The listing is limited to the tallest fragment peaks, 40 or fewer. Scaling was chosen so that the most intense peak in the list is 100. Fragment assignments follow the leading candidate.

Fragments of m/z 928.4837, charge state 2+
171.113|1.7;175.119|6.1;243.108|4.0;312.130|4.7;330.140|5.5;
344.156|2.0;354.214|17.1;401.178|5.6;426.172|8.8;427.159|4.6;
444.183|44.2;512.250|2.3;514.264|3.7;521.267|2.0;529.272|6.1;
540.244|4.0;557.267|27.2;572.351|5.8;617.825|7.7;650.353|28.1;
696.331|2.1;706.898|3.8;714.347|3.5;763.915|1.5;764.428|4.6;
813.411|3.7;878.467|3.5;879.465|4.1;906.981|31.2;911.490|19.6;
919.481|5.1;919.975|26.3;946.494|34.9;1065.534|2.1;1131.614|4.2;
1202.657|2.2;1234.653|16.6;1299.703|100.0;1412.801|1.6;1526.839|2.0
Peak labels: 175.119 y1 +R; 521.267 y5; 946.494 y9; 1131.614 y11 +GK; 1202.657 y12 +A; 1299.703 y13 +P; 650.353 y13++; 706.898 y14++ +I; 1526.839 y15 +N; 763.915 y15++; 878.467 y17++ +TQ; 330.140 b3 +(+43.01)-GTQ; 444.183 b4 +N; 557.267 b5 +I; 312.130 b3-H2O; 426.172 b4-H2O; 427.159 b4-NH3; 540.244 b5-NH3; 529.272 a5; 919.481 precursor-H2O++; 919.975 precursor-NH3++; 243.108 int(QN); 344.156 int(TQN); 354.214 int(PAGK)
Suggested sequence: (+43.01)-GTQNIPAGKPSLQTSSAR (near certain, 99%)
Modified residues: carbamylation on the N-terminus | Precursor mass error: -1.0 ppm | Share of listed intensity explained: 75% | Bonds covered: 9 of 17 | Order not shown by the fragments: T2-Q3, G8-K9, P10-Q13, T14-A17

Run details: Derived from Homo sapiens. Experimental condition: strain: U2OS; treatment: hydroxyurea; time: 2 h; extract: His10-SUMO-2 conjugate purification (denaturing). Proteolytic enzyme: trypsin. Fragmented by HCD.